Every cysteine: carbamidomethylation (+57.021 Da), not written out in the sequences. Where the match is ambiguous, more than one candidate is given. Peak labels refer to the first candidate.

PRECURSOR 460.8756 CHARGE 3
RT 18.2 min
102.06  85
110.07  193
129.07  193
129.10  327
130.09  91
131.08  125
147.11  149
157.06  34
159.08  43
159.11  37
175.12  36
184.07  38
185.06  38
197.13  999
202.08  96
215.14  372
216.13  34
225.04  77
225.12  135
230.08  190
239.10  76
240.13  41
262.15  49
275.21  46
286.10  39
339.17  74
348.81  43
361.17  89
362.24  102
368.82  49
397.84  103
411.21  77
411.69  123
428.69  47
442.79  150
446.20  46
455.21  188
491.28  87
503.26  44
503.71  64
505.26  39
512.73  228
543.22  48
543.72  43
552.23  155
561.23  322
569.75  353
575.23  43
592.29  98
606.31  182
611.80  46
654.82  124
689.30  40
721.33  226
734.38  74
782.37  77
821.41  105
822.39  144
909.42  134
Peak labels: 102.06 -> a1, 129.10 -> y1-H2O, 130.09 -> y1-NH3, 147.11 -> y1, 202.08 -> int ND-CO, 215.14 -> a2, 216.13 -> int SK, 225.12 -> b2-H2O, 230.08 -> int ND, 275.21 -> y2, 339.17 -> b3-H2O, 361.17 -> y6++, 362.24 -> y3, 411.69 -> y7++, 446.20 -> y8-H2O++, 455.21 -> y8++, 491.28 -> y4, 512.73 -> y9++, 561.23 -> y10-NH3++, 569.75 -> y10++, 606.31 -> y5, 721.33 -> y6, 822.39 -> y7, 909.42 -> y8
Peptide: EINDSTDDESKK
Probability correct: 99%
Modified residues: none | Formula: C54H89N15O27 | Precursor error: -0.2 ppm | Intensity explained: 52% | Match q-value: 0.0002 | Measured neutral mass: 1379.605 Da | Order taken from the database: E1-I2

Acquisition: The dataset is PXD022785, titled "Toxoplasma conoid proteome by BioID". Sample: Toxoplasma gondii RH. Sample conditions: strain: RH Δku80 TATi; material: tachyzoites; treatment: biotin; dose: 150 µM; time: 24 h; medium: ED1 medium in human foreskin fibroblasts; extract: streptavidin pulldown. The proteins had been digested by trypsin. Tandem mass spectra were obtained on Q Exactive.